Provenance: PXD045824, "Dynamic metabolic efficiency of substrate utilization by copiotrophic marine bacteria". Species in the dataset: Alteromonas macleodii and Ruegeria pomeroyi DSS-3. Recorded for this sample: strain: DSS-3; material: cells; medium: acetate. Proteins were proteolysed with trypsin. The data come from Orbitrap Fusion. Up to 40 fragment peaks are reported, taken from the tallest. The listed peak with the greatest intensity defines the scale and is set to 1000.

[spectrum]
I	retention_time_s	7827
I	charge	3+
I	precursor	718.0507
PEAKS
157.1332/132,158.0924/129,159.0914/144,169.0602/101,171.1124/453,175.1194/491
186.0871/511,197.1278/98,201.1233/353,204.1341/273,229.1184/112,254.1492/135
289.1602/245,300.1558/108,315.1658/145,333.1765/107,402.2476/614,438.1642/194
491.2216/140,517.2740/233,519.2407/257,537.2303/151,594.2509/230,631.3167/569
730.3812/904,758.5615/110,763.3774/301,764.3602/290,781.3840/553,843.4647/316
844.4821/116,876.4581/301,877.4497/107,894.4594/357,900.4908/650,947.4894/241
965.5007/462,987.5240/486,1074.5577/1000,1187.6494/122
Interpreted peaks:
y1-NH3	158.09
int. GL	171.11
y1	175.12
int. IS	201.12
int. DL	229.12
y3	289.16
y4	402.25
b5-NH3	438.16
y5	517.27
b6-NH3	537.23
b7-NH3	594.25
y6	631.32
y7	730.38
b9-H2O	763.38
b9-NH3	764.36
b9	781.38
y8	843.46
b10-H2O	876.46
b10-NH3	877.45
b10	894.46
y9	900.49
b11-H2O	947.49
b11	965.50
y10	987.52
y11	1074.56
y12	1187.65
Proposed peptide: QPGDGVGLGLAISSGIVNDLGGR 0.99
Precursor error: +0.9 ppm; Intensity explained: 81%; Cleavages seen: 13 of 22; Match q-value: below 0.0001; Protein: C4-dicarboxylate transport sensor protein DctB (SPO1891, Q5LS77); Location: 539-561; Protein's organism: Ruegeria pomeroyi; Order not fixed by the main ion series: Q1-G9